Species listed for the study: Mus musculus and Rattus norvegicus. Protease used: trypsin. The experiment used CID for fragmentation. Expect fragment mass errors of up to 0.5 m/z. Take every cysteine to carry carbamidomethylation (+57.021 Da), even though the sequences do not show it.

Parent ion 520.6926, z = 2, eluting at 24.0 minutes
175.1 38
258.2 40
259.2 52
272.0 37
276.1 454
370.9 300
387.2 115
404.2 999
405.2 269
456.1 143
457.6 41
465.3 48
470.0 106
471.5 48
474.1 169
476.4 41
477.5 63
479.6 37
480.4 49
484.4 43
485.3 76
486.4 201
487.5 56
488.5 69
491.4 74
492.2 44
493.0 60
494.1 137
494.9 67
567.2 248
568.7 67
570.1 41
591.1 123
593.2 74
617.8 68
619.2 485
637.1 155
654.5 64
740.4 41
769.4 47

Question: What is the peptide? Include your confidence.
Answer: [-17.0265]-QCDSYPCK (secure, 99%)

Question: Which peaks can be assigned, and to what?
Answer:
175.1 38 unknown
258.2 40 unknown
259.2 52 unknown
272.0 37 b2+
276.1 454 unknown
370.9 300 unknown
387.2 115 b3+ or y3-NH3+
404.2 999 y3+
405.2 269 y3+ isotope
456.1 143 b4-H2O+
457.6 41 unknown
465.3 48 y7++
470.0 106 unknown
471.5 48 unknown
474.1 169 b4+
476.4 41 unknown
477.5 63 unknown
479.6 37 unknown
480.4 49 unknown
484.4 43 unknown
485.3 76 unknown
486.4 201 unknown
487.5 56 unknown
488.5 69 unknown
491.4 74 unknown
492.2 44 unknown
493.0 60 unknown
494.1 137 unknown
494.9 67 unknown
567.2 248 y4+
568.7 67 unknown
570.1 41 unknown
591.1 123 unknown
593.2 74 unknown
617.8 68 unknown
619.2 485 b5-H2O+
637.1 155 b5+
654.5 64 unknown
740.4 41 unknown
769.4 47 y6+

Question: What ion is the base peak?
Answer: For m/z 404.2, the assignment is y3+: the last 3 residues (PCK), charge 1+.

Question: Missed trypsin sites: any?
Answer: Missed cleavages: none.

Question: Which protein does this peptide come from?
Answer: Neurexin-3 (Nrxn3, Q6P9K9, Mus musculus), residues 646 to 653; the same sequence is also encoded elsewhere (other genes: 3).